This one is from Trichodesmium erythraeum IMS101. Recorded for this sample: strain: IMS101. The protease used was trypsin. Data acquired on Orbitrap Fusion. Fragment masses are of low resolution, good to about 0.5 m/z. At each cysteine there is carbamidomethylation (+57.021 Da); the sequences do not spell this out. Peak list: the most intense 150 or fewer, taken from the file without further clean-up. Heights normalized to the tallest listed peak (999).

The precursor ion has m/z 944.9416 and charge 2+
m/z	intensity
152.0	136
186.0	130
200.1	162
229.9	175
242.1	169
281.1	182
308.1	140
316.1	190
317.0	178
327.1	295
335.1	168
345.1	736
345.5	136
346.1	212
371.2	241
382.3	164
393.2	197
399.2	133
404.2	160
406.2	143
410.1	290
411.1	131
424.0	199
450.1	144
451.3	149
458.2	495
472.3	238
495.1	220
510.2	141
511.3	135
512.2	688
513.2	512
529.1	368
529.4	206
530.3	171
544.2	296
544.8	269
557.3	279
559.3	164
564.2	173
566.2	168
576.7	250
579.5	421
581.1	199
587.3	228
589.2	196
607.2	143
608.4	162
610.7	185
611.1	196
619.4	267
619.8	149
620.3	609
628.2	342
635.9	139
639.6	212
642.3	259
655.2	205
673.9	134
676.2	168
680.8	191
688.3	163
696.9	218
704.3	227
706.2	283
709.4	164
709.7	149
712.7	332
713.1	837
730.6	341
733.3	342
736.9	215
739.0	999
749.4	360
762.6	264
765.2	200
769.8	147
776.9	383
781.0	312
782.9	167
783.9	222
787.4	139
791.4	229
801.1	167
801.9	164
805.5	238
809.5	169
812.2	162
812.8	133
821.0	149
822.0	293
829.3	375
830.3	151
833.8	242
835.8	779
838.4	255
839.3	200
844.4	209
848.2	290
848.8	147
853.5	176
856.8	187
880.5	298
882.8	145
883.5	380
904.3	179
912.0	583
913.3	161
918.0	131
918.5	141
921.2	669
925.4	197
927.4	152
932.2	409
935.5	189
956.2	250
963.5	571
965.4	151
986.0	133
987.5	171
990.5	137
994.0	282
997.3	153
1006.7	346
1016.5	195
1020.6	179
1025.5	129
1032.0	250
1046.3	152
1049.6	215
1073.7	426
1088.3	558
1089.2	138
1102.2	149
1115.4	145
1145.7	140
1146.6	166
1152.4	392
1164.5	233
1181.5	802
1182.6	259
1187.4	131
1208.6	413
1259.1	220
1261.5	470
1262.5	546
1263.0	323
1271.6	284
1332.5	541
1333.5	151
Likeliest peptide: TENLVAPDNSDISADAEK (prob. 90%)
PTMs: none
Molecular formula: C77H125N21O34
Calculated mass: 1887.8698 Da
Mass error: -0.6 ppm
Matched intensity: 12%
Bonds covered: 8 of 17
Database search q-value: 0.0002
Source protein: Filamentous haemagglutinin family outer membrane protein (Tery_3487, Q10YU7)
Position in protein: 874-891
Taxon: Trichodesmium erythraeum
Neutral mass: 1887.869 Da
Order taken from the database: T1-N3, D8-N9, S10-D11, S13-K18
Matched peaks: 327.1: b3-H2O; 345.1: b3; 458.2: b4; 557.3: b5; 620.3: y6; 628.2: b6; 733.3: y7; 935.5: y9; 1164.5: y11; 1261.5: y12; 1332.5: y13; 1333.5: y13 M+1